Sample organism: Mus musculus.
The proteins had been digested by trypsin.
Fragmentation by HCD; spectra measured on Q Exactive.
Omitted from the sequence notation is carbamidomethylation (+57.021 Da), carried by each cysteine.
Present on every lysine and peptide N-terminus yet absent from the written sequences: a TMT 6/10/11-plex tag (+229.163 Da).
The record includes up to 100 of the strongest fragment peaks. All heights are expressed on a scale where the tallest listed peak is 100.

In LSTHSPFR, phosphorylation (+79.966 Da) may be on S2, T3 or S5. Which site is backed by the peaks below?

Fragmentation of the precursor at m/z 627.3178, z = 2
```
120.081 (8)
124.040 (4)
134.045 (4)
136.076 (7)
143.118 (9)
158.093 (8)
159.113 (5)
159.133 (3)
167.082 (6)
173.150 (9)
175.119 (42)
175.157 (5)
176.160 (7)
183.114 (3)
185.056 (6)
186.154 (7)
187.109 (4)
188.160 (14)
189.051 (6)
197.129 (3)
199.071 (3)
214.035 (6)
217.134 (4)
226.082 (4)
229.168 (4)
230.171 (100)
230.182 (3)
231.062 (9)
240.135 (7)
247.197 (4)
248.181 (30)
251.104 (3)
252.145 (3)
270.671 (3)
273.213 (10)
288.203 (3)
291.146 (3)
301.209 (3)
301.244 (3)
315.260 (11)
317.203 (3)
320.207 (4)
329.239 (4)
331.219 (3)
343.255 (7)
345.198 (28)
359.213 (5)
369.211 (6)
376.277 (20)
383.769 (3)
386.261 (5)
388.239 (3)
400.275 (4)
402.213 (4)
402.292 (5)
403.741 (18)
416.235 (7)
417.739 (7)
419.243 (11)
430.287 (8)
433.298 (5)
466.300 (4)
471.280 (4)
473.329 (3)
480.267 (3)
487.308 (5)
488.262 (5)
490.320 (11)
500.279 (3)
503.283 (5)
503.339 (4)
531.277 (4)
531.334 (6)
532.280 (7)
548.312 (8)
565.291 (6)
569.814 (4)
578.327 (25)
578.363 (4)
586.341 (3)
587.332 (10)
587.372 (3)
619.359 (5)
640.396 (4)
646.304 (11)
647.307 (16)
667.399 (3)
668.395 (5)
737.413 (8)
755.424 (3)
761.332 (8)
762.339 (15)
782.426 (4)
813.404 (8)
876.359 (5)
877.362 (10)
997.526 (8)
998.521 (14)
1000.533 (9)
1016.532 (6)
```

Localized to S5: LSTHS[Phospho]PFR. For b(3) at 531.334 and b(4) at 668.395, S5 gives a match and placement on T3 gives none. Ion(s) b(2) at 430.287, b(3) at 531.334 and b(4) at 668.395: match for S5, no match for S2.

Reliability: secure, 99%
What each peak is: [(230.17, "whole tag"), (175.12, "y(1)"), (578.33, "p-H3PO4^2"), (315.26, "a(1)"), (419.24, "y(3)"), (430.29, "b(2)"), (737.41, "b(5)-H3PO4"), (813.40, "y(7)-H3PO4"), (120.08, "Imm-F"), (158.09, "y(1)-NH3"), (417.74, "b(6)-H3PO4^2"), (343.26, "b(1)"), (531.33, "b(3)"), (369.21, "b(5)-H3PO4^2"), (668.40, "b(4)"), (488.26, "y(4)-H3PO4"), (402.29, "a(2)"), (640.40, "a(4)"), (503.34, "a(3)"), (402.21, "y(3)-NH3")]